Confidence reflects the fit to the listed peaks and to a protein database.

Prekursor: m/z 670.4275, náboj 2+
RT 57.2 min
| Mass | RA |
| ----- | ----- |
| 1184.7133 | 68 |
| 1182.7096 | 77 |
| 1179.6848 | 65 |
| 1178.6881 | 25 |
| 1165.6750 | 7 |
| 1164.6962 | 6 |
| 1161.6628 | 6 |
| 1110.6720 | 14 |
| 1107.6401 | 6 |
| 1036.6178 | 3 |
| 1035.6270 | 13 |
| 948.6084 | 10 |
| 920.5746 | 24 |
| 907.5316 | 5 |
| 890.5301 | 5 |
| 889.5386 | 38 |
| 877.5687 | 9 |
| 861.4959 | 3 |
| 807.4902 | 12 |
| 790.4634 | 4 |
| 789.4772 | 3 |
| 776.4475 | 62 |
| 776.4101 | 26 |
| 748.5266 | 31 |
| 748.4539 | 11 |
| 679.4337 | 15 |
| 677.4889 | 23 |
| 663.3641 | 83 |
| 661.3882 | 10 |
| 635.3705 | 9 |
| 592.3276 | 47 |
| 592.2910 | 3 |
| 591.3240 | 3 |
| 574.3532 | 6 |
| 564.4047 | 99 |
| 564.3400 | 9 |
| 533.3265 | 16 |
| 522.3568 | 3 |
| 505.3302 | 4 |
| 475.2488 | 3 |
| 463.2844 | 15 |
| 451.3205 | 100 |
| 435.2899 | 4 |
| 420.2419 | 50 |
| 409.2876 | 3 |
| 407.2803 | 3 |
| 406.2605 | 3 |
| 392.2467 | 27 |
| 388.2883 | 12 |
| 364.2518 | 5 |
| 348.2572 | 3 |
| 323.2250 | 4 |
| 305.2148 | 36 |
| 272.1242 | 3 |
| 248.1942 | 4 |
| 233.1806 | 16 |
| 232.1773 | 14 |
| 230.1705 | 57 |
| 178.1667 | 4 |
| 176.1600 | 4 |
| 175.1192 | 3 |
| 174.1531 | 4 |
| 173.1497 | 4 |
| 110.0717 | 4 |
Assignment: [+304.2071]-SAEALLK[+304.2071], medium, 70% / [+304.2071]-SAEAILK[+304.2071], very low, 25%
Neutral mass: 1338.840 Da
Fragment matches, taking the likeliest candidate:
272.1242 → internal AEA
305.2148 → cleaved tag
364.2518 → a1
392.2467 → b1
435.2899 → a2
451.3205 → y1
463.2844 → b2
564.4047 → y2
592.3276 → b3
635.3705 → a4
663.3641 → b4
677.4889 → y3
748.4539 → a5
748.5266 → y4
776.4475 → b5
877.5687 → y5
889.5386 → b6
948.6084 → y6

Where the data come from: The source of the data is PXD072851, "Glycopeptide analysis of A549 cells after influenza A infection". Sample conditions: organism: Homo sapiens; influenza A virus; strain: A549; material: cells; fraction: F13. Proteins were subjected to digestion with trypsin. Peptides were fragmented with HCD.